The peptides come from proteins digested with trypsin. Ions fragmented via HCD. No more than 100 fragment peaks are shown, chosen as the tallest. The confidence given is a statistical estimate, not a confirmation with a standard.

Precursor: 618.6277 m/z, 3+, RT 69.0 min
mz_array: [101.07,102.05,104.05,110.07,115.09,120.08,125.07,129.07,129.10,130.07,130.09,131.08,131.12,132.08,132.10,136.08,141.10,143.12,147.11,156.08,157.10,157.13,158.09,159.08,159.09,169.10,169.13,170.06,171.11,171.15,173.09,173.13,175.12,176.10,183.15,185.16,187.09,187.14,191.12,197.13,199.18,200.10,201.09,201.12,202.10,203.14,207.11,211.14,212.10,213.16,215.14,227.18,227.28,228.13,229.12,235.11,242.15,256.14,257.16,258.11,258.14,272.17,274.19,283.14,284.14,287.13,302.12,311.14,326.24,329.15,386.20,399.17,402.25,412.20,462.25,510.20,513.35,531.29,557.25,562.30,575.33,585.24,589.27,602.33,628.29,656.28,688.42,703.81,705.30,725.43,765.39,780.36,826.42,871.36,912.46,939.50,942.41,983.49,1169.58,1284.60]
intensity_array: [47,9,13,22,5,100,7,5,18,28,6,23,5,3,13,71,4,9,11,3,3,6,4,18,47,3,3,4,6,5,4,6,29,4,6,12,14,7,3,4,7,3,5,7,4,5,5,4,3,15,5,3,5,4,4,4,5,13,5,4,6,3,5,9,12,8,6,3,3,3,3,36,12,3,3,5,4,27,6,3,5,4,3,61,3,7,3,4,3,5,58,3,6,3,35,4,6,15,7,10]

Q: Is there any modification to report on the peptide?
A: No, there is none to report.

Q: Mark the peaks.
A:
  101.07 Imm-Q
  102.05 Imm-E
  120.08 Imm-F
  131.08 a_2
  136.08 Imm-Y
  158.09 y_1-NH3
  159.08 b_2
  159.09 Imm-W
  173.09 int(AE-CO)
  175.12 y_1
  200.10 int(AQ)
  201.09 int(AE)
  207.11 int(YA-CO)
  228.13 int(QV)
  235.11 int(YA)
  256.14 int(PW-CO)
  257.16 y_2-NH3
  258.11 int(EQ)
  274.19 y_2
  283.14 int(FY-CO)
  284.14 int(PW)
  287.13 b_3
  302.12 int(WD)
  311.14 int(FY)
  329.15 int(AEQ)
  399.17 int(PWD)
  402.25 y_3
  412.20 int(QPW)
  531.29 y_4
  585.24 int(PWDW)
  602.33 y_5
  656.28 int(PWDWA)
  765.39 y_6
  912.46 y_7
  942.41 b_8
  983.49 y_8
  1169.58 y_9
  1284.60 y_10

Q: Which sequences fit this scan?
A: SAQPWDWAFYAEQVR
Confidence in the match: almost certain, 99%

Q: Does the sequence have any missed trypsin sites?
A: No missed sites.

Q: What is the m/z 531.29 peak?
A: m/z 531.29 is labelled y_4, which refers to the last 4 residues (EQVR), charge 1+.

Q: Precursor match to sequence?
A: Theoretical m/z 618.6250; mass error +4.3 ppm.